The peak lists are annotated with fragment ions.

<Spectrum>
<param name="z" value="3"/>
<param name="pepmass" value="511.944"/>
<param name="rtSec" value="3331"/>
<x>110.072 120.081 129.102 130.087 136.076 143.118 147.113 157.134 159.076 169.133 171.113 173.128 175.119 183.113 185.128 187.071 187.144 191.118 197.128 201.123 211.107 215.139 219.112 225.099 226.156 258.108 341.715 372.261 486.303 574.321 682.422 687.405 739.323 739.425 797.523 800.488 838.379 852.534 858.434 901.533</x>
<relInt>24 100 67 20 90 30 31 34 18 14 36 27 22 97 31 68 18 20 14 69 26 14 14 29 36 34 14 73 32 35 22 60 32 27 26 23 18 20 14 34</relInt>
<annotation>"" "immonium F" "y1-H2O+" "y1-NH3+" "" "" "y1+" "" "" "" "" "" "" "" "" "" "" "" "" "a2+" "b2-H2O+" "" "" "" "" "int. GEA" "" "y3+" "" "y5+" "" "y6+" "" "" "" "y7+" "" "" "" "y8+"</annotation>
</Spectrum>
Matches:
* EVGEAFTILSDPKK 90%
Calculated monoisotopic mass: 1532.8086 Da
Matched intensity: 40%
Backbone bonds with an ion: 6 of 13
From protein: DnaJ homolog subfamily C member 7 (DNAJC7, Q99615)
Location: 430-443
Taxon: Homo sapiens
Residues the ladder does not order: E1-F6, S10-D11, P12-K13

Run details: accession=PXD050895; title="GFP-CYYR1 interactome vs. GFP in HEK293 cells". In terms of species, the sample is from Homo sapiens. Proteolysis: trypsin. Acquired on Q Exactive HF-X with HCD.